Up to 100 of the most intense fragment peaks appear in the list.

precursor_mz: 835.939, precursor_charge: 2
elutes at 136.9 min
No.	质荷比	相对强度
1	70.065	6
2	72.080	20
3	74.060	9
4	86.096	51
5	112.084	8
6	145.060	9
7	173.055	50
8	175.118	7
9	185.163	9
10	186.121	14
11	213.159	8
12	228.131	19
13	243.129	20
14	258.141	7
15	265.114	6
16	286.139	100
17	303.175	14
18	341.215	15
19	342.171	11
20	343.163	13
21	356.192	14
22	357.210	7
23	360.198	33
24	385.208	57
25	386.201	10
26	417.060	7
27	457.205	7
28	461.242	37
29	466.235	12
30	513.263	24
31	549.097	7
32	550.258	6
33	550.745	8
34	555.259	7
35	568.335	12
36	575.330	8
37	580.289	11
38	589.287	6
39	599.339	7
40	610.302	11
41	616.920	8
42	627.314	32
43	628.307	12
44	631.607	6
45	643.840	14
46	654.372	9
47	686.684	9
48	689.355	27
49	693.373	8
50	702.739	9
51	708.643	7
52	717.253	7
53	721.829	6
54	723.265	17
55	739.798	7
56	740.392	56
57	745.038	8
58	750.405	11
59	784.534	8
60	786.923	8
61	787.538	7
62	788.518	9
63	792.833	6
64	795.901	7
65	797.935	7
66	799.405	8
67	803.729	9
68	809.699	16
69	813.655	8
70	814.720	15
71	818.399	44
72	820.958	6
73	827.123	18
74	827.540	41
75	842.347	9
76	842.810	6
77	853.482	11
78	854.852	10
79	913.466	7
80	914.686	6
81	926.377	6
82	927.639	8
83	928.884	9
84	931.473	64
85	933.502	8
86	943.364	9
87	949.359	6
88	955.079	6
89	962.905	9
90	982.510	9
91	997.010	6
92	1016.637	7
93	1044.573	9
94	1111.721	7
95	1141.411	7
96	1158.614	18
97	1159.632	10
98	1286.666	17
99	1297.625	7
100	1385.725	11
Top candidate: (carb)-EIVQNILEDLTGQR
Certainty: 45%
Competing matches: (carb)-ELVQNILEDLTGQR, probability 45%
The sequence fits with Ile and with Leu.
Precursor neutral mass: 1669.863 Da
What each peak is for the leading candidate: imm V at 72.080 | imm T at 74.060 | imm L/I at 86.096 | a1+ at 145.060 | b1+ at 173.055 | y1+ at 175.118 | internal-IV-CO at 185.163 | internal-IV at 213.159 | internal-VQ at 228.131 | a2+ at 258.141 | b2+ at 286.139 | y2+ at 303.175 | internal-IVQ at 341.215 | internal-QNI at 356.192 | a3+ at 357.210 | y3+ at 360.198 | b3+ at 385.208 | y4+ at 461.242 | b4+ at 513.263 | b5+ at 627.314 | y11++ at 643.840 | y6+ at 689.355 | y12++ at 693.373 | b6+ at 740.392 | y7+ at 818.399 | b7+ at 853.482 | y8-H2O+ at 913.466 | y8+ at 931.473 | b8+ at 982.510 | y9+ at 1044.573 | y10+ at 1158.614 | y11+ at 1286.666 | y12+ at 1385.725

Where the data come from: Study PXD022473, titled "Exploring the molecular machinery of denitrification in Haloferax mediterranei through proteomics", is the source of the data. Sample origin: Haloferax mediterranei ATCC 33500. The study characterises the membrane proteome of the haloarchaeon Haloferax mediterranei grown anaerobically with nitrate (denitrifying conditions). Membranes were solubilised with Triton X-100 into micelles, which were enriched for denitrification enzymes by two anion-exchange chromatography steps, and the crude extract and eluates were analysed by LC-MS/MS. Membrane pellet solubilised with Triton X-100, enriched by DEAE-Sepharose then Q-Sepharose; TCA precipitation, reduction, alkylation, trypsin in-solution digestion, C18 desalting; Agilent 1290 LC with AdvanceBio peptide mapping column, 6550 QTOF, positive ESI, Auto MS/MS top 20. Recorded for this sample: strain: R-4 (ATCC 33500); material: membrane fraction (detergent micelles); genotype: wild type; treatment: anaerobic with 50 mM nitrate (denitrifying); time: 6 days anaerobic incubation; medium: 20% salt water with 0.5% yeast extract; extract: Triton X-100 solubilised membrane proteins; method: reversed-phase peptide LC, positive ESI QTOF, Auto MS/MS. Proteins were digested with trypsin. Fragmentation type: CID.